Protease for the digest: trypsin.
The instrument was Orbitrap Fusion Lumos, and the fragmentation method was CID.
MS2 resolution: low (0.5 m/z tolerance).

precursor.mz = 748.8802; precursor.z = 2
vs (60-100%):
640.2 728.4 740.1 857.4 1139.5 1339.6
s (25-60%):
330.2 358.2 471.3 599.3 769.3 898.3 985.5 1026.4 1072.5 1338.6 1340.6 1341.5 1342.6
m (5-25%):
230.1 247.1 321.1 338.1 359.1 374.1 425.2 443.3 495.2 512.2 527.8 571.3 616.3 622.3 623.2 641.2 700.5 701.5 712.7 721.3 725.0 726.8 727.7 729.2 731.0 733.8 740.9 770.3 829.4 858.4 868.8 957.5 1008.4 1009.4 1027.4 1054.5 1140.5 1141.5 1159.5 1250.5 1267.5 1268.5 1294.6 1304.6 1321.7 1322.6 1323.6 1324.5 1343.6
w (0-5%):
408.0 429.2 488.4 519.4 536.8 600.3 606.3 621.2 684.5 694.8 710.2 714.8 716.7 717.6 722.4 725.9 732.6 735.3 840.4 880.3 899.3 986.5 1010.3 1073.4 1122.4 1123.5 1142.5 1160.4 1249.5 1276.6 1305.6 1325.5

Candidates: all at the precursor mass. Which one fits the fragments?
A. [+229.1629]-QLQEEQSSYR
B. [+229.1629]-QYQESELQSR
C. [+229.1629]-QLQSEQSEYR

Answer: A
Matching the b and y ions to the spectrum gives 18 for A, 5 for B and 9 for C.

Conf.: 99%
Fragment assignments:
| m/z | ion |
|---|---|
| 1139.5 | y9+ |
| 857.4 | b5+ |
| 728.4 | b4+ |
| 640.2 | y5+ |
| 740.1 | p-H2O++ |
| 358.2 | b1+ |
| 769.3 | y6+ |
| 599.3 | b3+ |
| 1026.4 | y8+ |
| 985.5 | b6+ |
| 471.3 | b2+ |
| 1072.5 | b7+ |
| 898.3 | y7+ |
| 330.2 | a1+ |
| 1159.5 | b8+ |
| 1141.5 | b8-H2O+ |
| 1322.6 | b9+ |
| 1140.5 | y9+ isotope |
| 1304.6 | b9-H2O+ |
| 1008.4 | y8-H2O+ |
| 512.2 | y4+ |
| 858.4 | b5+ isotope |
| 622.3 | y5-H2O+ |
| 700.5 | a4+ |
| 1027.4 | y8+ isotope |
| 729.2 | b4+ isotope |
| 641.2 | y5+ isotope |
| 829.4 | a5+ |
| 571.3 | a3+ |
| 425.2 | y3+ |
| 1054.5 | b7-H2O+ |
| 1323.6 | b9+ isotope |
| 338.1 | y2+ |
| 770.3 | y6+ isotope |
| 443.3 | a2+ |
| 957.5 | a6+ |
| 495.2 | y4-NH3+ |
| 1294.6 | a9+ |
| 359.1 | b1+ isotope |
| 408.0 | y3-NH3+ |
| 986.5 | b6+ isotope |
| 880.3 | y7-H2O+ |
| 1160.4 | b8+ isotope |
| 899.3 | y7+ isotope |
| 840.4 | b5-NH3+ |
| 600.3 | b3+ isotope |
| 1122.4 | y9-NH3+ |
| 1073.4 | b7+ isotope |